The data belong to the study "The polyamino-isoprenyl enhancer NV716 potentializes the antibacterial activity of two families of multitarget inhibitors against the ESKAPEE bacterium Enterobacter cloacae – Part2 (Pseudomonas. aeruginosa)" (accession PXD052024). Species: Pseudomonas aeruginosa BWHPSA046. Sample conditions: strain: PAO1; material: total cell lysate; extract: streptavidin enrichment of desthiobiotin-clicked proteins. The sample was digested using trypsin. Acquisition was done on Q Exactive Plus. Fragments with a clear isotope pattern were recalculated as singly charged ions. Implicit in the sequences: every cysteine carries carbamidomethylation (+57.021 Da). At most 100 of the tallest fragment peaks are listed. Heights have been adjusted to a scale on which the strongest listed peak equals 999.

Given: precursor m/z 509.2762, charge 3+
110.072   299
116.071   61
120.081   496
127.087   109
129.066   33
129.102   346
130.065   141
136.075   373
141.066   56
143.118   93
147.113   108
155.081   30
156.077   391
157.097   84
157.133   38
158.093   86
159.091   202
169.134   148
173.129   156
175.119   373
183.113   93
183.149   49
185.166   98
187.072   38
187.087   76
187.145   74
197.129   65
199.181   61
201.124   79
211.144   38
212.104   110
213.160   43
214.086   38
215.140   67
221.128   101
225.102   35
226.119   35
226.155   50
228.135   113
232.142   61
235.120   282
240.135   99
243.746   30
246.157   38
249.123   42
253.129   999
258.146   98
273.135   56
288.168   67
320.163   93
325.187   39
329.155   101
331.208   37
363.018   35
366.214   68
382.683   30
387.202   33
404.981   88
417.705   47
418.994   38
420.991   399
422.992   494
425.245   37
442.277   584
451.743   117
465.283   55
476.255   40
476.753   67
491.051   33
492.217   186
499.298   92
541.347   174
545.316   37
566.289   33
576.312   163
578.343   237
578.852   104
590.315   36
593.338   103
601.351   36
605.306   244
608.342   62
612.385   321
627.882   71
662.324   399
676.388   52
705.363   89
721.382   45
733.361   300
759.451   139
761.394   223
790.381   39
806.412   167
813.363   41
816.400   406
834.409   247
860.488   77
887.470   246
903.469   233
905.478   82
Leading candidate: RGDYLGATVQVIPH
Posterior probability: 99%
Modified residues: none | Monoisotopic mass: 1524.8049 Da | Share of listed intensity explained: 36% | Cleavages seen: 11 of 13 | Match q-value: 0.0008 | Protein match: CTP synthase (pyrG, Q9HXZ4) | Taxon: Pseudomonas aeruginosa | Neutral mass: 1524.807 Da | Residues whose order the peaks leave open: R1-D3
Assignments:
156.077	y1
253.129	y2
366.214	y3
465.283	y4
593.338	y5
329.155	b3
492.217	b4
605.306	b5
662.324	b6
733.361	b7
834.409	b8
417.705	b8++
235.120	y2-H2O
576.312	y5-NH3
816.400	b8-H2O
705.363	a7
806.412	a8
110.072	immonium H
136.075	immonium Y